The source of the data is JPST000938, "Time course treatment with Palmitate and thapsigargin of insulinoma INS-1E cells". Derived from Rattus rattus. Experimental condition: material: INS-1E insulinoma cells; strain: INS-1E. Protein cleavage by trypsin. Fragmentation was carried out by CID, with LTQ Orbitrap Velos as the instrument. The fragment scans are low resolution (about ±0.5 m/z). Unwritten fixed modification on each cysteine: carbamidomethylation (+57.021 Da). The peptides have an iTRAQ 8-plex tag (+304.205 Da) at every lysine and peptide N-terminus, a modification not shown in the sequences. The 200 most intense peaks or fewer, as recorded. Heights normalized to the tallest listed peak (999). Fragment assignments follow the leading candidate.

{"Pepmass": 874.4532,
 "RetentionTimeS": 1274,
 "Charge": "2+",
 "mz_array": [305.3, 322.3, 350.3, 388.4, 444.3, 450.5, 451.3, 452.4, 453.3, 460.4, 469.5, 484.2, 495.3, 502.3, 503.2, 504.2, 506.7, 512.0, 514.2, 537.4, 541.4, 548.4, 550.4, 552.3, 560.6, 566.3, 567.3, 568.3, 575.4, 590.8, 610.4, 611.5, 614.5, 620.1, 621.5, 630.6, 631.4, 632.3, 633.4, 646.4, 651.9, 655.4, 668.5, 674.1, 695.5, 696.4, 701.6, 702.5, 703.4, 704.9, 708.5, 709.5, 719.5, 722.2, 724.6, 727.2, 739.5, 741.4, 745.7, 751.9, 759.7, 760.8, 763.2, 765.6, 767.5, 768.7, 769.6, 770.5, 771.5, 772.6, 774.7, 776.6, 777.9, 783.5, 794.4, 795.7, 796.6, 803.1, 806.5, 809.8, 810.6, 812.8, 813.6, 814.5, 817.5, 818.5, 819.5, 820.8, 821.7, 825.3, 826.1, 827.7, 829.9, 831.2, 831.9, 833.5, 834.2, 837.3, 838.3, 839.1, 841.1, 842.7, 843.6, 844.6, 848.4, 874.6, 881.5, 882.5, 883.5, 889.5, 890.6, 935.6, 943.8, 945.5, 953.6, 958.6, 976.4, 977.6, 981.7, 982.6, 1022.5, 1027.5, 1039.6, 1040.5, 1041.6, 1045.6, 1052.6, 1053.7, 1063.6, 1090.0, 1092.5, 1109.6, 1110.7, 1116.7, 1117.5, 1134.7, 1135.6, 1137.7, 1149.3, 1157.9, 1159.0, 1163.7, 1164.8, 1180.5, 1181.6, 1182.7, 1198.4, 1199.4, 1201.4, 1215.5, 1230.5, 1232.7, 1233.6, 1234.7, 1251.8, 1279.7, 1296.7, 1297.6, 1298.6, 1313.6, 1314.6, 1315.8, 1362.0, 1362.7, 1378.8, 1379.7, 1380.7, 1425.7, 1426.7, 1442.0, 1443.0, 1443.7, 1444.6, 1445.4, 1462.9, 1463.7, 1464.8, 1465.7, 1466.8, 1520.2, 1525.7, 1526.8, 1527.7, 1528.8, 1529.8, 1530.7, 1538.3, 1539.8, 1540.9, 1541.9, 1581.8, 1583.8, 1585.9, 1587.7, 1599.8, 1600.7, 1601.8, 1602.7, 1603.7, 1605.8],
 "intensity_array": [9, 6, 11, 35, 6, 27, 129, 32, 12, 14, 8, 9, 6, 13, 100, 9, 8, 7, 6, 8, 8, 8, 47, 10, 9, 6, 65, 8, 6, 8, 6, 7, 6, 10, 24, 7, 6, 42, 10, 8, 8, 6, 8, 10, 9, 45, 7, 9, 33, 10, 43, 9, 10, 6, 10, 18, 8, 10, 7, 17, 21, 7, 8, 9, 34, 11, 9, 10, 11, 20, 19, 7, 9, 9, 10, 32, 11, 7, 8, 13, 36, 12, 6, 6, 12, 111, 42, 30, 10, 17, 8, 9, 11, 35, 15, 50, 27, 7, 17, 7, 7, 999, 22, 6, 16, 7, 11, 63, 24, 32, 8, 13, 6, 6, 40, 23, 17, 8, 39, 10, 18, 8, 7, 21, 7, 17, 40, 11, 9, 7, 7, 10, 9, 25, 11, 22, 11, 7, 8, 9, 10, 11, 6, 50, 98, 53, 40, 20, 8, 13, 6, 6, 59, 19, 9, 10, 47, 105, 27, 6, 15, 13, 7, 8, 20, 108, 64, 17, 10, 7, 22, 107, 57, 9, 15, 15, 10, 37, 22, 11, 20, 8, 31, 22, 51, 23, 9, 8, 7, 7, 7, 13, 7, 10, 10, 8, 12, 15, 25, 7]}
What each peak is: 451.3 (y1 +K); 550.4 (y2 +V); 621.5 (y3 +A); 708.5 (y4 +S); 981.7 (y7 +DAS); 1052.6 (y8 +A); 1181.6 (y9 +E); 1296.7 (y10 +D); 567.3 (b2 +M[+15.9949]D); 696.4 (b3 +E); 767.5 (b4 +A); 882.5 (b5 +D); 953.6 (b6 +A); 1040.5 (b7 +S); 1198.4 (b9 +SA); 1297.6 (b10 +V); 1180.5 (b9-H2O); 568.3 (b2+i); 709.5 (y4+i); 768.7 (b4+i); 883.5 (b5+i); 982.6 (y7+i); 1041.6 (b7+i); 1053.7 (y8+i); 1182.7 (y9+i); 1199.4 (b9+i); 1298.6 (b10+i)
Peptide call: M[+15.9949]DEADASSAVK (firm)
Mods: oxidation on M1 | Calculated mass: 1746.8919 Da | Mass error: -0.1 ppm | Explained intensity: 23% | Backbone bonds with an ion: 10 of 10 | Stretches of unproven order: none